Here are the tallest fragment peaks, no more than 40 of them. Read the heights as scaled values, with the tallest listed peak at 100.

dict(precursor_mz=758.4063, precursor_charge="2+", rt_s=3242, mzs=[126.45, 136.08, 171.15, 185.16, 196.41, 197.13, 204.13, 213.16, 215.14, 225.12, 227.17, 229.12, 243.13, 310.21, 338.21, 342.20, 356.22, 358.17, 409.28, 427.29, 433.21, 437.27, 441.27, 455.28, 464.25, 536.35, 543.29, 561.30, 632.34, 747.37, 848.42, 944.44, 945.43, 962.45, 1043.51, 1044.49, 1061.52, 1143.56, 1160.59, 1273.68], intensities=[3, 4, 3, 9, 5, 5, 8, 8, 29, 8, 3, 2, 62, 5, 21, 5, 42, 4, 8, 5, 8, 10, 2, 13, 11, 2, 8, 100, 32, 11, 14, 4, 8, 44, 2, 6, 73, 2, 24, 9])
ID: ELLVVNTDAPPYGK
Probability correct: 99%
Close rivals: none
Elemental formula: C69H110N16O22 | Calculated mass: 1514.7981 Da | Precursor error: -0.0 ppm | Cleavages seen: 10 of 13 | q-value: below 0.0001 | From protein: Uncharacterized protein (SMACR_03988, A0A8S9A0T1) | Protein's organism: Sordaria macrospora | Precursor neutral mass: 1514.798 Da | Order not fixed by the main ion series: E1-L2, P11-Y12, G13-K14
Annotation: immonium Y (136.08); int(LV-28) (185.16); y(2) (204.13); int(LV) (213.16); a(2) (215.14); b(2)-18 (225.12); int(LL) (227.17); b(2) (243.13); b(3)-18 (338.21); b(3) (356.22); int(PPY) (358.17); a(4) (427.29); b(4)-18 (437.27); b(4) (455.28); y(4) (464.25); b(5)-18 (536.35); y(5) (561.30); y(6) (632.34); y(7) (747.37); y(8) (848.42); y(9)-18 (944.44); y(9)-17 (945.43); y(9) (962.45); y(10)-18 (1043.51); y(10)-17 (1044.49); y(10) (1061.52); y(11)-17 (1143.56); y(11) (1160.59); y(12) (1273.68)

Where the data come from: The sample was sourced from Sordaria macrospora. Sample conditions: strain: R19027 (wild type); genotype: wild type; genome: PRJNA391581; material: mycelium; time: 7 days; medium: BMM liquid medium; method: trypsin digestion, pH 8. Digestion of the proteins employed trypsin.